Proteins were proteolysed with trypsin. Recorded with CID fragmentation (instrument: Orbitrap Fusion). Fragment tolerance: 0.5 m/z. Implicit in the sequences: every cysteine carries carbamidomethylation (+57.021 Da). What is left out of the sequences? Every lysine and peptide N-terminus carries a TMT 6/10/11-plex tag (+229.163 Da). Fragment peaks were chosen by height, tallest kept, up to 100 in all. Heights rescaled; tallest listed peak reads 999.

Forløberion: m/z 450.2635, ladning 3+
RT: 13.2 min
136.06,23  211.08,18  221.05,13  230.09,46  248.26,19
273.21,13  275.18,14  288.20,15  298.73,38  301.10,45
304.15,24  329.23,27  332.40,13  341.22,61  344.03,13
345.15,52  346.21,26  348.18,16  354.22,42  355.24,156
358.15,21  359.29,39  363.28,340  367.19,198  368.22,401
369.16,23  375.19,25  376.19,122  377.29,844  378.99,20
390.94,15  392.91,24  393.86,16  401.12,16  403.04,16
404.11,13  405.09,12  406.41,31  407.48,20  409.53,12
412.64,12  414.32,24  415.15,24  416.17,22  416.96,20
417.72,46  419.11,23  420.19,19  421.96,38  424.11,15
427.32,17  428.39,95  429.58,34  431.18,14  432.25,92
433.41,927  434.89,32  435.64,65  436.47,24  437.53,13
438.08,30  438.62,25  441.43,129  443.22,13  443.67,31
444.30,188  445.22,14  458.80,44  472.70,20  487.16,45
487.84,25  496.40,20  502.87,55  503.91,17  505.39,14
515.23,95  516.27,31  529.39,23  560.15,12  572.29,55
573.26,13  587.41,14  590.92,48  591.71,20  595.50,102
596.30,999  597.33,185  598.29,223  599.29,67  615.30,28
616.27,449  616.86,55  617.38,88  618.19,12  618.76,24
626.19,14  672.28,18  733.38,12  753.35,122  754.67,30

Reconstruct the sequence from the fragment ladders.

The precursor m/z of 450.2635 at charge 3+ translates to a neutral mass of 1347.769 Da.

y ladder, read from the C-terminal end, beginning with water plus a proton (19.018):
y1 376.19: +357.17 = K(+229.16)
y2 433.41: +57.22 = G
y3 596.30: +162.89 = Y
Step from the last y ion to MH+: 752.48 = a gap of unknown composition

For the b series, read from the N-terminus and start from a proton (1.007):
b1 345.15: +344.14 = D with the terminal +229.16
b3 515.23: +170.08 = a mass that would fit A + V, or G + L/I
b4 616.27: +101.04 = T
b5 753.35: +137.08 = H
Step from the final b ion to the whole peptide (MH+ - H2O): 577.42 = a gap of unknown composition

Reading, N- to C-terminus: D{170.08}THYGK (unresolved stretches are given as masses).

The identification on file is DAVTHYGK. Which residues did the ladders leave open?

The gap of 170.08 is AV, calculated 170.106.
Whole peptide: calculated 1347.755 Da, measured 1347.769.

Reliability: 99%
Labelled peaks: 136.06 Y immonium, 345.15 b1, 367.19 y4 2+, 368.22 b5-H2O 2+, 376.19 y1, 377.29 b5 2+, 417.72 y5 2+, 433.41 y2, 444.30 p-H2O 3+, 502.87 y7 2+, 515.23 b3, 516.27 b3 M+1, 596.30 y3, 597.33 y3 M+1, 598.29 b4-H2O, 599.29 b4-H2O M+1, 616.27 b4, 753.35 b5